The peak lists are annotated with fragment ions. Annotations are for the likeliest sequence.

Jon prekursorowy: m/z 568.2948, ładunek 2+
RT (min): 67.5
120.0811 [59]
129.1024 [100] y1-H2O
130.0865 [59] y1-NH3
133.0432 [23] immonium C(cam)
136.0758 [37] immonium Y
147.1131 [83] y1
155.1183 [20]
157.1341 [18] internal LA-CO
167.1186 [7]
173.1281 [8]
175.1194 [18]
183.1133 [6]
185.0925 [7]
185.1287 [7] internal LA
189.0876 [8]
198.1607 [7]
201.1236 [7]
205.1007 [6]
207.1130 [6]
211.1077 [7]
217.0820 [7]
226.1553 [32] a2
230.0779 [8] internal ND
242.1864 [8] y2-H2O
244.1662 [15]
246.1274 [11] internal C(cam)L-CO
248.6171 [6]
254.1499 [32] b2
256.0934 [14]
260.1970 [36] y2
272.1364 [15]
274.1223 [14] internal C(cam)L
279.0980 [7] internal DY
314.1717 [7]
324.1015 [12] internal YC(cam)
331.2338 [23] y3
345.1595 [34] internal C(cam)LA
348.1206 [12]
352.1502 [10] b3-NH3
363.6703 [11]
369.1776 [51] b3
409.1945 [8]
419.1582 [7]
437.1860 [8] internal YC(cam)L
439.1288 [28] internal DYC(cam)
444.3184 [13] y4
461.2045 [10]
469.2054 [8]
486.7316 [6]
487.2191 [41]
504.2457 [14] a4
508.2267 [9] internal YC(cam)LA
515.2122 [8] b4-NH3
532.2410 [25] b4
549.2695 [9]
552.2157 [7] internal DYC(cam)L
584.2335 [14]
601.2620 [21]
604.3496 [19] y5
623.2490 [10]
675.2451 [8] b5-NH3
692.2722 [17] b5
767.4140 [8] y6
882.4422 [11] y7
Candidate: (+26)-INDYC(cam)LAIK
ID confidence: fairly confident
Alternative assignments: n/a
Modifications: an acetaldehyde adduct on the N-terminus and carbamidomethylation on C5; Monoisotopic mass: 1134.5743 Da; Share of listed intensity explained: 67%; Cleavages seen: 7 of 8; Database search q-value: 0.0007; Species: Treponema denticola; Observed mass: 1134.575 Da; Residues whose order the peaks leave open: I1-N2

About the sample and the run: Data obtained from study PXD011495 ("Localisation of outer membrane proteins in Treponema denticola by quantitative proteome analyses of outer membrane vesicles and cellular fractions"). Taxonomy: Treponema denticola ATCC 35405. Sample conditions: strain: ATCC 35405. The digest was prepared with trypsin. Measured on Q Exactive (HCD).